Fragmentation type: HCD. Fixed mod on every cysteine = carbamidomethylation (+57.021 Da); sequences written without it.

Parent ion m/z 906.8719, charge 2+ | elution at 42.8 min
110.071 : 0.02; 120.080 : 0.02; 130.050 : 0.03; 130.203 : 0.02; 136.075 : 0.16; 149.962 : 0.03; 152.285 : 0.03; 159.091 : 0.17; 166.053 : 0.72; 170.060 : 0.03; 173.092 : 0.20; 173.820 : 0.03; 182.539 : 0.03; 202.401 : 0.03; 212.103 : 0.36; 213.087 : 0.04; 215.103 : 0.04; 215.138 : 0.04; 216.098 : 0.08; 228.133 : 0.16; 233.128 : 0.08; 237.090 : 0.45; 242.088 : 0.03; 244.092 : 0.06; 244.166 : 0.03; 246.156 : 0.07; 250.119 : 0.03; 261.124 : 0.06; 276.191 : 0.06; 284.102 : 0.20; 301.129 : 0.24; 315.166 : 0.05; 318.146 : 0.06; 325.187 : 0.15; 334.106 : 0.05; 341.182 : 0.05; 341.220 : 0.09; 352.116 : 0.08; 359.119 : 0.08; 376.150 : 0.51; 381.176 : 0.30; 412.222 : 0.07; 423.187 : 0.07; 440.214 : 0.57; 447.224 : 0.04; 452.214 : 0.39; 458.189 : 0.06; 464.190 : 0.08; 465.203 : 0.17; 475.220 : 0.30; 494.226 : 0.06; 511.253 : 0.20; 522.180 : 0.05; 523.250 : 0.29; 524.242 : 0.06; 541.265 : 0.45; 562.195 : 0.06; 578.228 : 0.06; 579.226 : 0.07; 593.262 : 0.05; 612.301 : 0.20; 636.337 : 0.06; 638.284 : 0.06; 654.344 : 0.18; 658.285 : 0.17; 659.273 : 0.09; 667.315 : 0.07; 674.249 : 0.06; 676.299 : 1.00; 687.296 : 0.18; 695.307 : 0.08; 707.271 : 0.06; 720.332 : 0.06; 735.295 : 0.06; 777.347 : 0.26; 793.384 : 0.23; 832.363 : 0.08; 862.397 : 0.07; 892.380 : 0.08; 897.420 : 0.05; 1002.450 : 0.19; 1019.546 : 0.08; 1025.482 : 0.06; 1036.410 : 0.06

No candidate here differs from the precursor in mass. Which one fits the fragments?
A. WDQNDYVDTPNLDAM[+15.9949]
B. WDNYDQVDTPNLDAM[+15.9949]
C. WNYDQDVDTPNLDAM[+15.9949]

The answer is C.

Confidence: confident, 99%
What each peak is: {"y6": 676.299, "y1": 166.053, "int PNLD": 440.214, "y2": 237.090, "y7": 777.347, "b2": 301.129, "b2-NH3": 284.102, "y6-CH4SO": 612.301, "int PNLDA": 511.253, "y2-CH4SO": 173.092, "y4": 465.203, "y6-H2O": 658.285, "imm. W": 159.091, "imm. Y": 136.075, "int PNL": 325.187, "y6-NH3": 659.273, "y3": 352.116, "int DQD": 359.119, "b3": 464.190, "y8": 892.380, "b4": 579.226, "b4-NH3": 562.195, "int DQDV": 458.189, "b5": 707.271, "b8": 1036.410, "y3-H2O": 334.106, "int YDQD": 522.180}